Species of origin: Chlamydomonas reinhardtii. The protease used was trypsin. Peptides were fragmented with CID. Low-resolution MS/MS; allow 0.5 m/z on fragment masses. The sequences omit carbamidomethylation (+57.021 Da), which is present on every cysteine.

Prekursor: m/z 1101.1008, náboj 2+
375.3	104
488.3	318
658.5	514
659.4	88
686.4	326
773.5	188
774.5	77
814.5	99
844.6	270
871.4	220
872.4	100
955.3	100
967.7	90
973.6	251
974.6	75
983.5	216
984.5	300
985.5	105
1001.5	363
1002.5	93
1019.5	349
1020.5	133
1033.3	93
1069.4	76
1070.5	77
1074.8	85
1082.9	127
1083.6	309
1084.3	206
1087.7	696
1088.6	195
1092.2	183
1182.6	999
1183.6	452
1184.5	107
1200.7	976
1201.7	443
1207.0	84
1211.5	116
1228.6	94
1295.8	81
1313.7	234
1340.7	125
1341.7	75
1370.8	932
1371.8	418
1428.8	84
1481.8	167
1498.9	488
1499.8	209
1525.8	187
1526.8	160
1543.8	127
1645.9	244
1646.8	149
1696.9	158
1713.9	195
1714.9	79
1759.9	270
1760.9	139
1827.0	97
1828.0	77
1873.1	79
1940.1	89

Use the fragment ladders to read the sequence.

The precursor m/z of 1101.1008 at charge 2+ translates to a neutral mass of 2200.187 Da.

y ladder (C-terminus first), start = water + proton (19.018):
y(n) 375.3: +356.3 = an unassigned stretch
y(n) 488.3: +113.0 = L/I
y(n) 658.5: +170.2 = a gap, perhaps A + V, or G + L/I
y(n) 773.5: +115.0 = D
y(n) 844.6: +71.1 = A
y(n) 973.6: +129.0 = E
y(n) 1087.7: +114.1 = N
y(n) 1200.7: +113.0 = L/I
y(n) 1313.7: +113.0 = L/I
y(n) 1370.8: +57.1 = G
y(n) 1498.9: +128.1 = K/Q
y(n) 1645.9: +147.0 = F
y(n) 1759.9: +114.0 = N
y(n) 1873.1: +113.2 = L/I
MH+ minus the last y ion: 328.1 = an unassigned stretch

From the N-terminus, the b series, with one proton (1.007) as its origin:
b(n) 1001.5: +1000.5 = an unassigned stretch
b(n) 1228.6: +227.1 = a gap, perhaps A + R, or K/Q + V, or L/I + N
b(n) 1428.8: +200.2 = a gap, perhaps A + E, or L/I + S, or T + V
b(n) 1543.8: +115.0 = D
b(n) 1713.9: +170.1 = a gap, perhaps A + V, or G + L/I
b(n) 1827.0: +113.1 = L/I
b(n) 1940.1: +113.1 = L/I
Remaining mass between the last b ion and MH+ - H2O: 243.1 = a gap, perhaps D + K/Q, or E + N, or G + W, or R + S

From these steps alone: {328.1}LNF(K/Q)GLLNEAD{170.1}LL{243.1}. Leu and Ile weigh the same, so both are written L.

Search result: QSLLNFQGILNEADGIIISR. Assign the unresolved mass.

328.1: QSL, 328.175 by calculation
170.1: GI, 170.106 by calculation
243.1: SR, 243.133 by calculation
Whole peptide: calculated 2200.185 Da, measured 2200.187.

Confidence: 99%
Peaks accounted for: y11 (1200.7) | y13 (1370.8) | y10 (1087.7) | y6 (658.5) | y14 (1498.9) | y11 M+1 (1201.7) | y13 M+1 (1371.8) | b9 (1001.5) | b6-NH3 (686.4) | y4 (488.3) | b9-NH3 (984.5) | y8 (844.6) | y16 (1759.9) | y9 (973.6) | y15 (1645.9) | y12 (1313.7) | b8-NH3 (871.4) | b9-H2O (983.5) | y14 M+1 (1499.8) | b16 (1713.9) | y10 M+1 (1088.6) | y7 (773.5) | b14-H2O (1525.8) | p-H2O^2 (1092.2) | y14-NH3 (1481.8) | b14-H2O M+1 (1526.8) | b16-NH3 (1696.9) | y15 M+1 (1646.8) | y16 M+1 (1760.9) | b14 (1543.8) | b12-NH3 (1340.7) | b9-NH3 M+1 (985.5) | y3 (375.3) | b8-NH3 M+1 (872.4) | b7-NH3 or y15-H2O^2 (814.5) | b17 (1827.0) | b11 (1228.6) | b9 M+1 (1002.5) | b18 (1940.1) | y6 M+1 (659.4) | b13 (1428.8) | y12-H2O (1295.8) | y17 (1873.1) | b16 M+1 (1714.9) | y10-NH3 (1070.5) | b17 M+1 (1828.0) | y7 M+1 (774.5) | y9 M+1 (974.6) | b12-NH3 M+1 (1341.7)